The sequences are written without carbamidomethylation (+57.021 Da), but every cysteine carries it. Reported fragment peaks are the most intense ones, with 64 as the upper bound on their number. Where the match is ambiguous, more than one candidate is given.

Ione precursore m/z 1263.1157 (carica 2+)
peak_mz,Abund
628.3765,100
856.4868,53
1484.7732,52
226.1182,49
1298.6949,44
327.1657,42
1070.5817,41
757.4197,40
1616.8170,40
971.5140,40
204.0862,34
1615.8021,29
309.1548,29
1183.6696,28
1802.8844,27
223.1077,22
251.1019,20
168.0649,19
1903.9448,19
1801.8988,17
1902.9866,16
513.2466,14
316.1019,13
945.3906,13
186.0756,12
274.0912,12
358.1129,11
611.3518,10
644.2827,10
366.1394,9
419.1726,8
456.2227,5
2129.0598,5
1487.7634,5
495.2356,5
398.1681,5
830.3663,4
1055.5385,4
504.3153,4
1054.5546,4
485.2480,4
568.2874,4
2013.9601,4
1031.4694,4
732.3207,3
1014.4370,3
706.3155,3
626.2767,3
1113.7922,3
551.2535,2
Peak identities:
628.3765: y6
757.4197: y7 +E
856.4868: y8 +V
971.5140: y9 +D
1070.5817: y10 +V
1183.6696: y11 +I
1298.6949: y12 +D
1484.7732: y13 +W
1615.8021: y14 +M
1801.8988: y15 +W
251.1019: b2 +SY
398.1681: b3 +F
611.3518: y6-NH3
2013.9601: y17-NH3
706.3155: b6-H2O
223.1077: a2
226.1182: int PQ
309.1548: int PQT-H2O
327.1657: int PQT
419.1726: int TWM
513.2466: int PQTW
644.2827: int PQTWM
830.3663: int PQTWMW
1616.8170: y14 iso1
Putative IDs:
#1 SYFPQTWMWDIVDVEPSGLVR: 99%
Chemical formula: C118H169N27O33S

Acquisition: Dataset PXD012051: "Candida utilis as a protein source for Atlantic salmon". The sample was obtained from Salmo salar. Conditions of this sample: material: blood plasma. Enzymatic digestion was performed using trypsin. The data come from Q Exactive.